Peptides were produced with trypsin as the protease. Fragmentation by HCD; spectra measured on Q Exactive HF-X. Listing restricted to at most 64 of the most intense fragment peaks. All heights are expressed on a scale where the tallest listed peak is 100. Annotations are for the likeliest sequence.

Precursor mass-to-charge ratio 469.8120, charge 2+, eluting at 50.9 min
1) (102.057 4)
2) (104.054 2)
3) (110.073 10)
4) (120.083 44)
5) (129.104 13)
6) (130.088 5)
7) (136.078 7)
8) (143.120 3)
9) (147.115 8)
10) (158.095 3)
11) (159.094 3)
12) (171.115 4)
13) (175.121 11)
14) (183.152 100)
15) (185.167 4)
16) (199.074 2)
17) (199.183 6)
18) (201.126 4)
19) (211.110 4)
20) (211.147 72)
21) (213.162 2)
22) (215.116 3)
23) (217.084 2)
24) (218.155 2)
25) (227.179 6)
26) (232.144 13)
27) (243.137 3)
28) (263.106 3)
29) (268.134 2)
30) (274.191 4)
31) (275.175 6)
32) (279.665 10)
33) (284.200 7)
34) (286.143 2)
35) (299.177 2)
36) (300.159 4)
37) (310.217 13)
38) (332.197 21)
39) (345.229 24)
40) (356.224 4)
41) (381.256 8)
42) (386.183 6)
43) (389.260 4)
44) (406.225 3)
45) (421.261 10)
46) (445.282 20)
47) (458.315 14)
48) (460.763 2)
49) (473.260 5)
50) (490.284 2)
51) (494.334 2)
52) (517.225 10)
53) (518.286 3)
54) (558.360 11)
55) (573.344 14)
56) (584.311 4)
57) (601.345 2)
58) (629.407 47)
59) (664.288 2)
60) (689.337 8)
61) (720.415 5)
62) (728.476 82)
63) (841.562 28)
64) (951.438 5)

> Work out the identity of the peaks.
a2 183.152 | y8 728.476 | b2 211.147 | y7 629.407 | y9 841.562 | y4 332.197 | y5 445.282 | y1-H2O 129.104 | b3 310.217 | y1 147.115 | b4 381.256 | internal LVA 284.200 | y3 275.175 | internal IL-CO 199.183 | internal IL 227.179 | y1-NH3 130.088 | y2-NH3 201.126 | internal VA 171.115 | internal LV-CO 185.167 | internal VA-CO 143.120 | y2 218.155 | internal LGGA 299.177 | internal LV 213.162

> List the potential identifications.
1) PLVAILGGAK, probability 0.99

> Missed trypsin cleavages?
Missed sites: 0.

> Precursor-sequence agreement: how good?
The m/z should be 469.8053 in theory, so the error is +14.3 ppm.

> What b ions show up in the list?
b2, b3 and b4.